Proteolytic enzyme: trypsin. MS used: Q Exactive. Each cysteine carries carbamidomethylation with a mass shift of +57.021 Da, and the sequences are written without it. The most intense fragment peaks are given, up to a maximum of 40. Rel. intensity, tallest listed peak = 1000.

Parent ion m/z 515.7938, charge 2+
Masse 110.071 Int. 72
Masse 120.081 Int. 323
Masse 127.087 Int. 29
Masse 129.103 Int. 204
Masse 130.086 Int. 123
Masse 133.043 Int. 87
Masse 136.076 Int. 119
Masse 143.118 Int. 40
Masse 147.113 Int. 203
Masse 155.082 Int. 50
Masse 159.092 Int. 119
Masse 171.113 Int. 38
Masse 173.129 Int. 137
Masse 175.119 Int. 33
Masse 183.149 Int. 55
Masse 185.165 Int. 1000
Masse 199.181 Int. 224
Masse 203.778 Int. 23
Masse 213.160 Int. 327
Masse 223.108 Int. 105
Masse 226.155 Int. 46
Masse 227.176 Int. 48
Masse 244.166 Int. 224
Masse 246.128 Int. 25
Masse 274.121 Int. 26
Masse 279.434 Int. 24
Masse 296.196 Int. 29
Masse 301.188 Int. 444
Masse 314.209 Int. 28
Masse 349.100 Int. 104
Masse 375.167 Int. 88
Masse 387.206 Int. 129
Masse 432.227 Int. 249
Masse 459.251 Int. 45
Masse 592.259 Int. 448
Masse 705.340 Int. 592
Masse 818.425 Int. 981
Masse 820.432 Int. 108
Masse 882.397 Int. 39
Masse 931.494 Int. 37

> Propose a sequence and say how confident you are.
VIILCMGPK
Chance of being right: 99%

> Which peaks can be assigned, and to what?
[(127.087, "int GP-28"), (129.103, "y1-18"), (130.086, "y1-17"), (133.043, "C(cam) immonium"), (147.113, "y1"), (155.082, "int GP"), (185.165, "a2"), (199.181, "int II-28"), (213.160, "b2"), (226.155, "y2-18"), (227.176, "int II"), (244.166, "y2"), (246.128, "int LC-28"), (274.121, "int LC"), (301.188, "y3"), (349.100, "int CMG"), (387.206, "int ILC"), (432.227, "y4"), (592.259, "y5"), (705.340, "y6"), (818.425, "y7")]

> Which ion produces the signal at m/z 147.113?
The peak at m/z 147.113 is y1: the last residue (K), charge 1+.

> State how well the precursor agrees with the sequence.
+1.5 ppm, based on a calculated m/z of 515.7930.

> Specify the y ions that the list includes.
y1, y2, y3, y4, y5, y6 and y7.

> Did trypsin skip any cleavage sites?
None were missed.